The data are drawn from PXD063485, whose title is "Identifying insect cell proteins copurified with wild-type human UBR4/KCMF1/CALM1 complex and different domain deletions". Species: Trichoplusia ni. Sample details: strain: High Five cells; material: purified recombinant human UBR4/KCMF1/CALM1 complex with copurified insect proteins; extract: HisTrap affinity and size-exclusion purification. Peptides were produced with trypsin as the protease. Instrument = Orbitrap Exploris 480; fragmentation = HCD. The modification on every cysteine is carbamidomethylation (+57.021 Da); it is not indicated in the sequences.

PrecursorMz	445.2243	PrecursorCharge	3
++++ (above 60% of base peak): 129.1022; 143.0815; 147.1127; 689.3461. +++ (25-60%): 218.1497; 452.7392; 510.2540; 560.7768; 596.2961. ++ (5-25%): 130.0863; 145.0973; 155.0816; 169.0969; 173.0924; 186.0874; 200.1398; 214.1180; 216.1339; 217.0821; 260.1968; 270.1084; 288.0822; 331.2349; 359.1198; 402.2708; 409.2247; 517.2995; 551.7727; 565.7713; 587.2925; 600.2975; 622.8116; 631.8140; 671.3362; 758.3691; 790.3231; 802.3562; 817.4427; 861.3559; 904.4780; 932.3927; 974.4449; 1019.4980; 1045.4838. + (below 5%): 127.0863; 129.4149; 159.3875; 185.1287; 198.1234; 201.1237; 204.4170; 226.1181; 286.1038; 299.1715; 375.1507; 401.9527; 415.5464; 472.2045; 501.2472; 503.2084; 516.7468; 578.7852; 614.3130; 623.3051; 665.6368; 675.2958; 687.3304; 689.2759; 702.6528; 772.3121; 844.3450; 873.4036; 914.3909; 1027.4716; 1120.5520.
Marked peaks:
y1 147.11
y2 218.15
y3 331.23
y4 402.27
y5 517.30
y7 689.35
y8 817.44
y8^2+ 409.22
y9 904.48
y9^2+ 452.74
y10 1019.50
y10^2+ 510.25
y11 1120.55
y11^2+ 560.78
y12^2+ 596.30
y13^2+ 631.81
b2 143.08
b3 214.12
b10 932.39
y1-H2O 129.10
y1-NH3 130.09
y2-H2O 200.14
y2-NH3 201.12
y6-H2O 614.31
y7-H2O 671.34
y10-H2O^2+ 501.25
y11-H2O^2+ 551.77
y12-H2O^2+ 587.29
y13-H2O^2+ 622.81
y13-NH3^2+ 623.31
b10-H2O 914.39
internal AT-CO 145.10
internal AT-H2O 155.08
internal AT 173.09
internal AL 185.13
internal SK-H2O 198.12
internal SK 216.13
internal TD 217.08
internal GDD 288.08
internal GDDA 359.12
internal ATDS 375.15
Call: AAATDSKGDDALAK
Match confidence: confident, 99%
Elemental formula: C54H92N16O23 | Monoisotopic mass: 1332.6521 Da | Explained intensity: 81% | Bonds covered: 12 of 13 | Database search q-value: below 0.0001 | From protein: FACT complex subunit (LOC113504542, A0A7E5WQQ8) | Position in protein: 24-37 | Measured neutral mass: 1332.651 Da | Residues the ladder does not order: G8-D9